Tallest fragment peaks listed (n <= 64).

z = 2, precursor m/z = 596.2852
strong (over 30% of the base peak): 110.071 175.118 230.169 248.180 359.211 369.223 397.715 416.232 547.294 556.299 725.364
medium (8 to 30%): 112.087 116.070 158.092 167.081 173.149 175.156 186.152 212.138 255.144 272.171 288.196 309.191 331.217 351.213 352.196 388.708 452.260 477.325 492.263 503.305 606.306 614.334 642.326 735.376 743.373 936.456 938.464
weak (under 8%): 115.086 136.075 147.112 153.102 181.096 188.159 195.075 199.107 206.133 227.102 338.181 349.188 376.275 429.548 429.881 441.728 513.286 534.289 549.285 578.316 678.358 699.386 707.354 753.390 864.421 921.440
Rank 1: (tmt)-EGPET(ph)PPR
Confidence in the match: 0.99
Could also be: none in contention
Calculated mass: 1190.5536 Da
Precursor mass error: +1.9 ppm
Bond coverage: 7 of 7
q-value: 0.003
Organism: Homo sapiens
Residues the ladder does not order: none
Peaks accounted for:
  175.118 y1
  272.171 y2
  369.223 y3
  359.211 b1
  416.232 b2
  513.286 b3
  642.326 b4
  158.092 y1-NH3
  255.144 y2-NH3
  351.213 y3-H2O
  352.196 y3-NH3
  452.260 y4-H3PO4
  678.358 y6-H3PO4
  735.376 y7-H3PO4
  725.364 b5-H3PO4
  331.217 a1
  614.334 a4
  547.294 precursor-H3PO4²⁺
  199.107 int(PE-CO)
  227.102 int(PE)
  112.087 R-NH3 immonium
  230.169 tag ion

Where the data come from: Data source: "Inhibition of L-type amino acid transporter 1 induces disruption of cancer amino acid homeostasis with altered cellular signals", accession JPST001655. The sample material stems from Homo sapiens. For digestion, trypsin was used. Acquisition was done on Q Exactive.